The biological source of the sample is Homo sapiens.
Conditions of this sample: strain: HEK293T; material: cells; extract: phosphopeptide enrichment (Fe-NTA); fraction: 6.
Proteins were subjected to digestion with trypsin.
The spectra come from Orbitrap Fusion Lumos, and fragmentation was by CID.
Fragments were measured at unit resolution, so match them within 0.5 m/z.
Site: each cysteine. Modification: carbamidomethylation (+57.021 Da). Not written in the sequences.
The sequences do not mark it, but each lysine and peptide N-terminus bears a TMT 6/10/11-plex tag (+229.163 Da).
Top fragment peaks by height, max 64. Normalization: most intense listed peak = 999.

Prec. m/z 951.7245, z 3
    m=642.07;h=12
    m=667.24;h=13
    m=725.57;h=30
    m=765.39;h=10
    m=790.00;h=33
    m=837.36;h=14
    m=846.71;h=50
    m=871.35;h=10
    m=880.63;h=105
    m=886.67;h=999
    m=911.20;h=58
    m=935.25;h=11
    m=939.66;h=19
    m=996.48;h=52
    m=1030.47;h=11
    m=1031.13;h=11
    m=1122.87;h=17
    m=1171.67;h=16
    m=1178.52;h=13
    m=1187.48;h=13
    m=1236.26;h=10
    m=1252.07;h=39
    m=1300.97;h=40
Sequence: AFWMAIGGDRDEIEGLS[Phospho]S[Phospho]DEEH (0.99)
Chemical formula: C113[13C]4H176N29[15N]O47P2S | Precursor mass error: -3.1 ppm | Intensity explained: 71% | Precursor neutral mass: 2852.152 Da | Residues the ladder does not order: A1-D11, E12-E14, G15-H22
Assigned peaks:
    m=642.07;h=12 "?"
    m=667.24;h=13 "?"
    m=725.57;h=30 "b11^2"
    m=765.39;h=10 "?"
    m=790.00;h=33 "?"
    m=837.36;h=14 "?"
    m=846.71;h=50 "?"
    m=871.35;h=10 "?"
    m=880.63;h=105 "?"
    m=886.67;h=999 "y14-H2O^2"
    m=911.20;h=58 "b14^2"
    m=935.25;h=11 "?"
    m=939.66;h=19 "?"
    m=996.48;h=52 "?"
    m=1030.47;h=11 "?"
    m=1031.13;h=11 "?"
    m=1122.87;h=17 "?"
    m=1171.67;h=16 "?"
    m=1178.52;h=13 "?"
    m=1187.48;h=13 "?"
    m=1236.26;h=10 "?"
    m=1252.07;h=39 "?"
    m=1300.97;h=40 "b21-H3PO4^2"